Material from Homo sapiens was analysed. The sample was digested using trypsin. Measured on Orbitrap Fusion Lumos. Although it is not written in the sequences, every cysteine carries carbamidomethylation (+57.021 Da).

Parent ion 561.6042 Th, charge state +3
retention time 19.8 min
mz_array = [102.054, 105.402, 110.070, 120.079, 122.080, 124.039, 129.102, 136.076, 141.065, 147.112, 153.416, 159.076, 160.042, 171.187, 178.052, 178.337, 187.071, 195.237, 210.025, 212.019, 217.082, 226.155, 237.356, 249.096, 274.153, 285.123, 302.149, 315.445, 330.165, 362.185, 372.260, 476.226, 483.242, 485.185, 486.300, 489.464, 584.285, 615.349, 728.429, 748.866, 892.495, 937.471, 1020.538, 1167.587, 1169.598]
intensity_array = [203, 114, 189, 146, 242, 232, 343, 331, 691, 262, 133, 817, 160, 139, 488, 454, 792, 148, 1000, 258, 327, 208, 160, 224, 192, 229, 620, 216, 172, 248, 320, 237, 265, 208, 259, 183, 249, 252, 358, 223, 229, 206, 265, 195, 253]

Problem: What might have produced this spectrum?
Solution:
1. GEDTLM(+15.99)EYLENPKK [99%]

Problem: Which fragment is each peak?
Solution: y(1) = 147.11, y(3) = 372.26, y(4) = 486.30, y(5) = 615.35, y(6) = 728.43, y(8) = 1020.54, y(9) = 1167.59, y(9)^2 = 584.29, y(12)^2 = 748.87, b(2) = 187.07, y(1)-H2O = 129.10, a(2) = 159.08, internal DTL = 330.17, immonium E = 102.05, immonium Y = 136.08

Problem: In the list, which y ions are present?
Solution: y1, y3, y4, y5, y6, y8, y9 and y12.